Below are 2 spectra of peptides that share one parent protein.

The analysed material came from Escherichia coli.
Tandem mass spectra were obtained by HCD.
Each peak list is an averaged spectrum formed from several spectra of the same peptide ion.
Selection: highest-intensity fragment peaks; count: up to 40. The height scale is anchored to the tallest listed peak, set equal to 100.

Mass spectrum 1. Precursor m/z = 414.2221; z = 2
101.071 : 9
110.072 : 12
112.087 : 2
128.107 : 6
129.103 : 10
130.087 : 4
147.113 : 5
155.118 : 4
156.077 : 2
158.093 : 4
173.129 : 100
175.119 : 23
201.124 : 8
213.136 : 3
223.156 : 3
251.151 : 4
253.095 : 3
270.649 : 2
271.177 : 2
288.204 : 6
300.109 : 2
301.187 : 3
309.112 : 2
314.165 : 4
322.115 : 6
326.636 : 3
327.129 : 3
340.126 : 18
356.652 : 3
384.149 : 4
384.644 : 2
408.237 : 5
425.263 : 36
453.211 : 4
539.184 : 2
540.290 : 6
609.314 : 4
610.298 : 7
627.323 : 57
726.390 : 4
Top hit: TVSDHIR [99%]
Assignments:
101.071 : 9 (?)
110.072 : 12 (H immonium)
112.087 : 2 (R-NH3 immonium)
128.107 : 6 (?)
129.103 : 10 (?)
130.087 : 4 (?)
147.113 : 5 (?)
155.118 : 4 (?)
156.077 : 2 (?)
158.093 : 4 (y1-NH3)
173.129 : 100 (a2)
175.119 : 23 (y1)
201.124 : 8 (b2)
213.136 : 3 (?)
223.156 : 3 (int. HI-CO)
251.151 : 4 (int. HI)
253.095 : 3 (int. DH)
270.649 : 2 (y4++)
271.177 : 2 (y2-NH3)
288.204 : 6 (y2)
300.109 : 2 (?)
301.187 : 3 (?)
309.112 : 2 (?)
314.165 : 4 (y5++)
322.115 : 6 (int. SDH-H2O)
326.636 : 3 (?)
327.129 : 3 (?)
340.126 : 18 (int. SDH)
356.652 : 3 (?)
384.149 : 4 (?)
384.644 : 2 (?)
408.237 : 5 (y3-NH3)
425.263 : 36 (y3)
453.211 : 4 (int. SDHI)
539.184 : 2 (?)
540.290 : 6 (y4)
609.314 : 4 (y5-H2O)
610.298 : 7 (y5-NH3)
627.323 : 57 (y5)
726.390 : 4 (y6)

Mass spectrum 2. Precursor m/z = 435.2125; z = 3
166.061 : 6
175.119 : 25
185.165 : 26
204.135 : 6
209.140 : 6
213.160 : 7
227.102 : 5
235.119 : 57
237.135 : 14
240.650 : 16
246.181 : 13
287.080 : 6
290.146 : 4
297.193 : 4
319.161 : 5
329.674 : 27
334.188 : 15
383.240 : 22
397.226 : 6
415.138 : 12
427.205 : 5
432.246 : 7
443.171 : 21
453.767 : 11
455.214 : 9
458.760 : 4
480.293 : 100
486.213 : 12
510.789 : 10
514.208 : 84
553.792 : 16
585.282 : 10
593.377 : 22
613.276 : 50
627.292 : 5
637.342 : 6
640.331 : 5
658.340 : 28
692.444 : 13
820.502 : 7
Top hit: VGS[Phospho]C[Carbamidomethyl]GAVLPHVK [99%]
Assignments:
166.061 : 6 (?)
175.119 : 25 (?)
185.165 : 26 (int. VL-CO)
204.135 : 6 (?)
209.140 : 6 (int. HV-CO)
213.160 : 7 (int. VL)
227.102 : 5 (?)
235.119 : 57 (int. PH)
237.135 : 14 (int. HV)
240.650 : 16 (y4++)
246.181 : 13 (y2)
287.080 : 6 (?)
290.146 : 4 (?)
297.193 : 4 (y5++)
319.161 : 5 (?)
329.674 : 27 (?)
334.188 : 15 (int. PHV)
383.240 : 22 (y3)
397.226 : 6 (?)
415.138 : 12 (?)
427.205 : 5 (?)
432.246 : 7 (?)
443.171 : 21 (b5-H3PO4)
453.767 : 11 (?)
455.214 : 9 (?)
458.760 : 4 (?)
480.293 : 100 (y4)
486.213 : 12 (?)
510.789 : 10 (?)
514.208 : 84 (b6-H3PO4)
553.792 : 16 (y11-H3PO4++)
585.282 : 10 (?)
593.377 : 22 (y5)
613.276 : 50 (b7-H3PO4)
627.292 : 5 (?)
637.342 : 6 (?)
640.331 : 5 (?)
658.340 : 28 (?)
692.444 : 13 (y6)
820.502 : 7 (y8)

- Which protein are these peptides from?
  Purine nucleoside phosphorylase DeoD-type (deoD, P0ABP8).

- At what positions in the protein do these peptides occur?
  VGSCGAVLPHVK (89-100), TVSDHIR (202-208).

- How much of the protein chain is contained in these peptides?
  Out of 239 residues, 19; that is 8%.